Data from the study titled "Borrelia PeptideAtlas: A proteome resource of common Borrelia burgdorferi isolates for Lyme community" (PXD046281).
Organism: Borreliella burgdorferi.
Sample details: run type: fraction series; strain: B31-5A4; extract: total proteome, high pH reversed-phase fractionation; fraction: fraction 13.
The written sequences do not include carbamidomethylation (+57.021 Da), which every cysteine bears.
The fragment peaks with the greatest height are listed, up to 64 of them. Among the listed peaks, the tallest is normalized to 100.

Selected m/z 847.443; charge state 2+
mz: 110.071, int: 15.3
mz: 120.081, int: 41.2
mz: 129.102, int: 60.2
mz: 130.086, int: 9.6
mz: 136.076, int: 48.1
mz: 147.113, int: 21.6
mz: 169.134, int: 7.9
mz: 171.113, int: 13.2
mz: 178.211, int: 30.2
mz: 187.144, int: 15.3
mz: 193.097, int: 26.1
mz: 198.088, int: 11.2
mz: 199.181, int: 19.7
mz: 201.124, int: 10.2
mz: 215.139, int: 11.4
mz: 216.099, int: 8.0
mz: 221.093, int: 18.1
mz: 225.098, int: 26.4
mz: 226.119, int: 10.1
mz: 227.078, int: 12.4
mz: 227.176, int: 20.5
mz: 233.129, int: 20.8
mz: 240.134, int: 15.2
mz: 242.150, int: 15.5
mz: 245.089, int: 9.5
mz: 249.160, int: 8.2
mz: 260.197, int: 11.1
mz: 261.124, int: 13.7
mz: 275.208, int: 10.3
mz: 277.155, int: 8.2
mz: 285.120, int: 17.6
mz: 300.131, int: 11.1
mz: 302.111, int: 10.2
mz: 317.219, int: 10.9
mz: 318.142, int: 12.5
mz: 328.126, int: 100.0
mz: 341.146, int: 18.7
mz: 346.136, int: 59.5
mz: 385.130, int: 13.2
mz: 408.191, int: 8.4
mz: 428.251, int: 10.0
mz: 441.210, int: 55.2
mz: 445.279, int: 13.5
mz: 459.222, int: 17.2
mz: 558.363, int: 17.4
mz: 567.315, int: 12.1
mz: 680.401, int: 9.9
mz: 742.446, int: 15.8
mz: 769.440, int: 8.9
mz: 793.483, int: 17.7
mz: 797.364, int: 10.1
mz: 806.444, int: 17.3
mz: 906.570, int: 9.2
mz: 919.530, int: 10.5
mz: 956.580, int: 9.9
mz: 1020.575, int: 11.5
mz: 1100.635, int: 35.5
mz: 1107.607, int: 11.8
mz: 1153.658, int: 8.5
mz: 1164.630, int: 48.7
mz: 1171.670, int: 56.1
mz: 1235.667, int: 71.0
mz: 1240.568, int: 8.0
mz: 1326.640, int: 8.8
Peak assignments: 147.113 -> y(1) +K, 260.197 -> y(2) +L, 317.219 -> y(3) +G, 445.279 -> y(4) +Q, 558.363 -> y(5) +I, 806.444 -> y(7) +TM[Oxidation], 919.530 -> y(8) +L, 1020.575 -> y(9) +T, 1107.607 -> y(10) +S, 1164.630 -> y(11) +G, 1235.667 -> y(12) +A, 129.102 -> y(1)-H2O, 130.086 -> y(1)-NH3, 428.251 -> y(4)-NH3, 742.446 -> y(7)-CH4SO, 956.580 -> y(9)-CH4SO, 1100.635 -> y(11)-CH4SO, 1171.670 -> y(12)-CH4SO, 198.088 -> internal-AGS-H2O, 216.099 -> internal-AGS, 242.150 -> internal-IAG
Putative peptide: [Acetyl]-SN[Deamidated]TIAGSTLTM[Oxidation]IQGLK
Conf.: good
Theoretical neutral mass: 1692.8604 Da
Order not fixed by the main ion series: S1-I4, T10-M11